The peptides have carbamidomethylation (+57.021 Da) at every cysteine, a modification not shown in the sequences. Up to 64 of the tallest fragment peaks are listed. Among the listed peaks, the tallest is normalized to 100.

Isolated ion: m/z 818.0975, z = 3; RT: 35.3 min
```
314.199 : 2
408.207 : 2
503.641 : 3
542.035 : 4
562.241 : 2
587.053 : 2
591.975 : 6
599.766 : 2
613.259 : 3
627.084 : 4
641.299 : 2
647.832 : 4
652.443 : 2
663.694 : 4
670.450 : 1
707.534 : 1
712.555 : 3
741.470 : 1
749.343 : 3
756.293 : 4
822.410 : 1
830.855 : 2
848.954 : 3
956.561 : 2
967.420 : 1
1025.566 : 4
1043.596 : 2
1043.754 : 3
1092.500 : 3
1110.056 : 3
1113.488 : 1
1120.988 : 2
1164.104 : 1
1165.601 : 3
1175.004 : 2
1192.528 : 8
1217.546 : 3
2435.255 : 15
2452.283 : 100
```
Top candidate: KDYFSDPNNKLSSNTAPILLSK 0.90
PTMs: none
Elemental formula: C109H174N28O36
Calculated mass: 2451.2646 Da
Share of listed intensity explained: 10%
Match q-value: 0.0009
Source protein: Hypothetical lipoprotein (Fjoh_0174, A5FNL0)
Location: 84-105
Order not shown by the fragments: K1-S5, D6-N8, N9-S12, N14-T15, P17-L20, S21-K22
Annotated peaks: 1192.53 (b10-NH3), 1110.06 (b20++), 1043.60 (y10), 652.44 (y6-H2O), 641.30 (b5), 956.56 (y9), 670.45 (y6), 741.47 (y7), 967.42 (b8)

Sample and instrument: Sampled organism(s): Flavobacterium johnsoniae. Protein digestion was performed with trypsin. Acquired on timsTOF Pro.